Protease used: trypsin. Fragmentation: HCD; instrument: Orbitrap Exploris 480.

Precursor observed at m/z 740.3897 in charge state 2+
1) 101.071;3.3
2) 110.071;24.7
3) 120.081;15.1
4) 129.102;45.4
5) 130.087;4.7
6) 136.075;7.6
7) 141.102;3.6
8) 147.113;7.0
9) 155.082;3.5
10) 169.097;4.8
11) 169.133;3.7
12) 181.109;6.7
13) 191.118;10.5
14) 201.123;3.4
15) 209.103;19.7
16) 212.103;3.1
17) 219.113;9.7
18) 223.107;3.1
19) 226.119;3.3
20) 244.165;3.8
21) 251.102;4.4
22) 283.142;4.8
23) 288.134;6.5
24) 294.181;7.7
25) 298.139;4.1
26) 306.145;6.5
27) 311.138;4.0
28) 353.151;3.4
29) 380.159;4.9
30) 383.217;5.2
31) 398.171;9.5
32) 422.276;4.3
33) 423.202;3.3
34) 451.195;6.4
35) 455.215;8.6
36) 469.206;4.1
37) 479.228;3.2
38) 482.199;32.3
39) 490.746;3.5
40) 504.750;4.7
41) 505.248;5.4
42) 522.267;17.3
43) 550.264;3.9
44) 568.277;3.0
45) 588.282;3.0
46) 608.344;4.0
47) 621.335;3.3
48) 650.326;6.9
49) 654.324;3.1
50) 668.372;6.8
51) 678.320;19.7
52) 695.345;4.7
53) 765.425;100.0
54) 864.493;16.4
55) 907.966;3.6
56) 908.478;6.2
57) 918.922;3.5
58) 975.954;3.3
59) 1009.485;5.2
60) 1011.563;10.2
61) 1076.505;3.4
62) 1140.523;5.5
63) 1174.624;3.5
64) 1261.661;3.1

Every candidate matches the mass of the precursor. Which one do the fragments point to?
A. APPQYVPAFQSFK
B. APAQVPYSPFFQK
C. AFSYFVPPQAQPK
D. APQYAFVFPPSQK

It's C: AFSYFVPPQAQPK. Matched b and y ion counts: 3 for A, 2 for B, 12 for C and 3 for D.

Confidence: confident
Peak assignments: 147.113 y1+, 244.165 y2+, 668.372 y6+, 765.425 y7+, 383.217 y7++, 864.493 y8+, 1011.563 y9+, 1174.624 y10+, 1261.661 y11+, 219.113 b2+, 306.145 b3+, 469.206 b4+, 129.102 y1-H2O+, 130.087 y1-NH3+, 288.134 b3-H2O+, 451.195 b4-H2O+, 191.118 a2+, 223.107 internal SY-CO, 226.119 internal PQ, 251.102 internal SY, 283.142 internal YF-CO, 294.181 internal VPP, 311.138 internal YF, 380.159 internal FSY-H2O, 398.171 internal FSY, 522.267 internal PPQAQ, 101.071 imm Q, 120.081 imm F, 136.075 imm Y